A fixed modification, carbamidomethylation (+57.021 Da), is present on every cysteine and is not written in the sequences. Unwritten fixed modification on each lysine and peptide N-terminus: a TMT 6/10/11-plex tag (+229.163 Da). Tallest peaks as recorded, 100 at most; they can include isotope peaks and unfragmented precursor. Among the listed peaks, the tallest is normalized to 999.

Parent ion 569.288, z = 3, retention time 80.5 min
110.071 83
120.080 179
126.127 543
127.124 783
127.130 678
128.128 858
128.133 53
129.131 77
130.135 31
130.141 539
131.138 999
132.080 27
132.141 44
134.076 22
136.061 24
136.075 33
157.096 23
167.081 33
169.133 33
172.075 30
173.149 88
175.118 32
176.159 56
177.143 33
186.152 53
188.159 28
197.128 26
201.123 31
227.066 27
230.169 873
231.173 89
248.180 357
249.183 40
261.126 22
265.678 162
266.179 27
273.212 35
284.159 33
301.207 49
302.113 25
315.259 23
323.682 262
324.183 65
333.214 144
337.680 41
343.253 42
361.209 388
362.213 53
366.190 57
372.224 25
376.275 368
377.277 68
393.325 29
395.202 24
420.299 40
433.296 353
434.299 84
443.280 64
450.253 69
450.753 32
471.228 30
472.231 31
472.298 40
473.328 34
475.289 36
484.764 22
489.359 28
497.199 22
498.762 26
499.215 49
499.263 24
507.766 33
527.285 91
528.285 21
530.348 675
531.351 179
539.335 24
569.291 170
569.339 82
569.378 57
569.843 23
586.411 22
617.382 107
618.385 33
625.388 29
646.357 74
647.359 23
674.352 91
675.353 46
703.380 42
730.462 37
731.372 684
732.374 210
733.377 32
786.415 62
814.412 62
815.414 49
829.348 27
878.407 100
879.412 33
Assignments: 376.275 y1 +K, 433.296 y2 +G, 530.348 y3 +P, 265.678 y3^2, 617.382 y4 +S, 730.462 y5 +L, 361.209 b1 +M, 829.348 b5, 527.285 b3-98, 674.352 b4-98, 731.372 b5-98, 878.407 b6-98, 333.214 a1, 201.123 int(LS), 261.126 int(M(ox)L), 120.080 Imm-F, 230.169 tag ion, 126.127 tag reporter, 127.124 tag reporter, 127.130 tag reporter, 128.128 tag reporter, 128.133 tag reporter, 129.131 tag reporter, 130.135 tag reporter, 130.141 tag reporter, 131.138 tag reporter, 132.141 tag reporter isotope, 231.173 tag ion isotope, 266.179 y3^2 isotope, 362.213 b1 isotope, 377.277 y1 isotope, 434.299 y2 isotope, 528.285 b3-98 isotope, 531.351 y3 isotope, 618.385 y4 isotope, 675.353 b4-98 isotope, 732.374 b5-98 isotope, 733.377 b5-98 2nd isotope, 879.412 b6-98 isotope
Plausible peptides:
#1 MPS(ph)FGM(ox)LSPGK - very strong, 99%
Mods: phosphorylation on S3 and oxidation on M6
Formula: C67[13C]8H123N14[15N]2O22PS2
Monoisotopic mass: 1704.8386 Da
Share of listed intensity explained: 76%
Bond coverage: 7 of 10
Taxon: Homo sapiens

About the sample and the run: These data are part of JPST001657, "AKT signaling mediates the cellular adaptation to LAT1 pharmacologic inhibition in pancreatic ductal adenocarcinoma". The specimen is from Homo sapiens. For digestion, trypsin was used. Data acquired on Q Exactive.